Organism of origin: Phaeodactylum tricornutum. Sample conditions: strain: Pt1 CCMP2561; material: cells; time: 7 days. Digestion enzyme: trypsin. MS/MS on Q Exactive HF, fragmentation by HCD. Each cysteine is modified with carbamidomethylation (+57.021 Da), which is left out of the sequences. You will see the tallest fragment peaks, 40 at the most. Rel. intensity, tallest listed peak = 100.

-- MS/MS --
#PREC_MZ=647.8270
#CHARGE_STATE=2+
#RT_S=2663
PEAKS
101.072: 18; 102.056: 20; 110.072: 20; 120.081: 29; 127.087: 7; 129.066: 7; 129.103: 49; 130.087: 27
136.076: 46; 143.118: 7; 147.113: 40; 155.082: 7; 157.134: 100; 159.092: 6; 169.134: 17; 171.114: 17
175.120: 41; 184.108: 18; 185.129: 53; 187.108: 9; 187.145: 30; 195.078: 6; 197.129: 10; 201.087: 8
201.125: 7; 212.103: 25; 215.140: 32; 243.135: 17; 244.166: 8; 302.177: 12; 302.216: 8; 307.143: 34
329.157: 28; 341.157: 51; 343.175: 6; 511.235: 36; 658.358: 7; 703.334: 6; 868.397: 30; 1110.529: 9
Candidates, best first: {"AILEGSNVGFCK": "fairly high"}
Elemental formula: C56H91N15O18S
Calculated mass: 1293.6387 Da
Bond coverage: 5 of 11
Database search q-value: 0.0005
Protein's organism: Phaeodactylum tricornutum
Neutral mass: 1293.639 Da
Residues whose order the peaks leave open: A1-I2, L3-E4, G5-V8, G9-F10
Fragment assignments: a2 = 157.134 | b2 = 185.129 | y1-H2O = 129.103 | y1 = 147.113 | y4 = 511.235 | y2 = 307.143 | y8 = 868.397 | imm F = 120.081 | y1-NH3 = 130.087 | imm E = 102.056 | y10 = 1110.529